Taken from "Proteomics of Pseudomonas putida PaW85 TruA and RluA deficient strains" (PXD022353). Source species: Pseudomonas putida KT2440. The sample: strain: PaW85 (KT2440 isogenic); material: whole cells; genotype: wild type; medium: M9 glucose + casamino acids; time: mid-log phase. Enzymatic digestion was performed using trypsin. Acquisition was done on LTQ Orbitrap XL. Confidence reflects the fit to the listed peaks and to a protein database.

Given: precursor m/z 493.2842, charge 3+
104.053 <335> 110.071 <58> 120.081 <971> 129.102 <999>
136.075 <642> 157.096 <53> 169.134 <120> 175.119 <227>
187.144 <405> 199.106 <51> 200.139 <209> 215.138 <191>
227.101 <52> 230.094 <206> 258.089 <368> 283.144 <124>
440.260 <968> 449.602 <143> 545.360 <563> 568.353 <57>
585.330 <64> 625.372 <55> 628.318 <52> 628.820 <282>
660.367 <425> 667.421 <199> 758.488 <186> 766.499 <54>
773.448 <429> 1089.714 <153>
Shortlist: {"MPC[Carbamidomethyl]PLLVVKPAPR": "very high"}
Mods: carbamidomethylation on C3; Calculated mass: 1476.8309 Da; Precursor error: -0.1 ppm; Matched intensity: 32%; Bond coverage: 8 of 12; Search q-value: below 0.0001; Protein match: Universal stress protein family (PP_2648, Q88JK1); Residues: 155-167; Precursor neutral mass: 1476.831 Da
Fragment annotation:
y1 +R: 175.119
y4 +PAP: 440.260
y5 +K: 568.353
y6 +V: 667.421
y7 +V: 766.499
y10 +PLL: 1089.714
y10^2+: 545.360
y11^2+ +C[Carbamidomethyl]: 625.372
y12^3+ +P: 449.602
Imm-M: 104.053